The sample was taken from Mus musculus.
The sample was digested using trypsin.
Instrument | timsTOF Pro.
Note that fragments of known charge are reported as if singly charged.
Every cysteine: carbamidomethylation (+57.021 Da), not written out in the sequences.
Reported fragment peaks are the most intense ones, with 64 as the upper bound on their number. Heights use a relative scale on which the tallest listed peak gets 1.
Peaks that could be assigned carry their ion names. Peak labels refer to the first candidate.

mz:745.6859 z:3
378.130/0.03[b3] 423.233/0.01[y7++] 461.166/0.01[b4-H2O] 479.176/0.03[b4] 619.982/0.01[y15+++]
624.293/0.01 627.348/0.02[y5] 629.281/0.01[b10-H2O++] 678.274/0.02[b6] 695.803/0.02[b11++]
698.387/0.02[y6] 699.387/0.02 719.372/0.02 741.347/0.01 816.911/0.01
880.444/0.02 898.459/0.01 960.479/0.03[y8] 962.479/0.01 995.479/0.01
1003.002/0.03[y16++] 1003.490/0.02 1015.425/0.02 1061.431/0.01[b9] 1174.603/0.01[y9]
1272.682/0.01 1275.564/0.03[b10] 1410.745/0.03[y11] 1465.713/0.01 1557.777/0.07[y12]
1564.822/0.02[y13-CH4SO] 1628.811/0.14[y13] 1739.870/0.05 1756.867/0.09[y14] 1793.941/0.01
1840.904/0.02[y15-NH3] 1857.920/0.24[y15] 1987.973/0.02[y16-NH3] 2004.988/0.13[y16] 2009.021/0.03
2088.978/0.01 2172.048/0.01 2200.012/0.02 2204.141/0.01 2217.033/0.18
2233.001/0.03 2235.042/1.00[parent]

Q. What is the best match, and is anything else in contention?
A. DDFTQAM(ox)HVK(hib)DFAETHIK (confidence 90%)